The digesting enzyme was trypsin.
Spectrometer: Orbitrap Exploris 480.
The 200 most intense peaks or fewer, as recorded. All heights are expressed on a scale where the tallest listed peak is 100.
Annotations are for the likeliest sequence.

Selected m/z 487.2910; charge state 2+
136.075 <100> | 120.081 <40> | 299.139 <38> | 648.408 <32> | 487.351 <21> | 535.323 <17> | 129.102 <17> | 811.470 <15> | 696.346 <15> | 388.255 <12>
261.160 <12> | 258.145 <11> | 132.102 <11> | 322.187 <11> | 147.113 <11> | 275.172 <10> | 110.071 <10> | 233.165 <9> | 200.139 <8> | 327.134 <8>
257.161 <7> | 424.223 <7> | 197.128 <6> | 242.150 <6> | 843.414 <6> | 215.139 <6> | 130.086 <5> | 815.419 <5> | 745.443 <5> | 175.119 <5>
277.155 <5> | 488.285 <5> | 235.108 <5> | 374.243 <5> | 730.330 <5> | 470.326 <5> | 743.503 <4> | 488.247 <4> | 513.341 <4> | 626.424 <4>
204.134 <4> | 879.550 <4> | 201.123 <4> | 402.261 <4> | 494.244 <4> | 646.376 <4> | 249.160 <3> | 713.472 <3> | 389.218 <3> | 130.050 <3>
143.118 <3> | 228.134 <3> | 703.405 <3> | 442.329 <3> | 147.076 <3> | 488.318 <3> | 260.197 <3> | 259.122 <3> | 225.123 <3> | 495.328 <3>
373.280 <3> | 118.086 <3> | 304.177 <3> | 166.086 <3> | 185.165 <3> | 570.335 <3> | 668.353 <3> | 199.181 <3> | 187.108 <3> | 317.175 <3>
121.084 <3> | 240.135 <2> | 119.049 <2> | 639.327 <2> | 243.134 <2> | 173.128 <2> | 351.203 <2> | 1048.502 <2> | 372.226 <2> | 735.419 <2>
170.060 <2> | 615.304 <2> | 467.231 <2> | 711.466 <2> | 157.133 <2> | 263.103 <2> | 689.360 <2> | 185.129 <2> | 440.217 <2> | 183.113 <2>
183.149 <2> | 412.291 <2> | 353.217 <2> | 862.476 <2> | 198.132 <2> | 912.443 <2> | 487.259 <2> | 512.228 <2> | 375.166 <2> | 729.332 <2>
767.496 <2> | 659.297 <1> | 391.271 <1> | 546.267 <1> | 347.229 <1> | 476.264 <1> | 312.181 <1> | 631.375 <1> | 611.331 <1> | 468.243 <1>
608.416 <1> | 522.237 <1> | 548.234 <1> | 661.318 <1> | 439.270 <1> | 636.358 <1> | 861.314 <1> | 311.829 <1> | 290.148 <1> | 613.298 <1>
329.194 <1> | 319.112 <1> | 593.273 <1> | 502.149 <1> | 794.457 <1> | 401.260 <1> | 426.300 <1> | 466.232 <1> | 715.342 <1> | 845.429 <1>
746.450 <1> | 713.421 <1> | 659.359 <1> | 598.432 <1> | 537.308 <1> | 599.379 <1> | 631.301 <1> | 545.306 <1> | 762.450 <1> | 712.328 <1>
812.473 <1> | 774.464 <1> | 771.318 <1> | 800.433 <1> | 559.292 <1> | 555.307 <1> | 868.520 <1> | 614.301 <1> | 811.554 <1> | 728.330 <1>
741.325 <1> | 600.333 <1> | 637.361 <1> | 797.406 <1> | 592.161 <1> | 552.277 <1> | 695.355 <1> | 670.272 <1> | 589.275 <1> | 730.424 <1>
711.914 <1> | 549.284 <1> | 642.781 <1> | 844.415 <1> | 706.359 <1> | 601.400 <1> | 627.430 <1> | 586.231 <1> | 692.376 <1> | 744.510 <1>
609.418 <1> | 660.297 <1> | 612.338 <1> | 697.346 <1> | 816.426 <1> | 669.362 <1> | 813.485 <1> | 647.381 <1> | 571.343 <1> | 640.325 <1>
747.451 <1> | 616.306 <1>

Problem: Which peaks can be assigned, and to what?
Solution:
mz,ion
147.113,y1
204.134,y2
275.172,y3
372.226,y4
600.333,y6
713.421,y7
261.160,b2
374.243,b3
129.102,y1-H2O
130.086,y1-NH3
187.108,y2-NH3
257.161,y3-H2O
258.145,y3-NH3
233.165,a2
120.081,imm F
121.084,imm F isotope

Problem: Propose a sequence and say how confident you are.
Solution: FLLEVPAGK [0.98]
Likely interfering peptide: YYLFLQK, 2+, precursor 487.77. Ions: b2 327.134, y3 388.255, b3 440.217, y4 535.323, y5 648.408, y6 811.470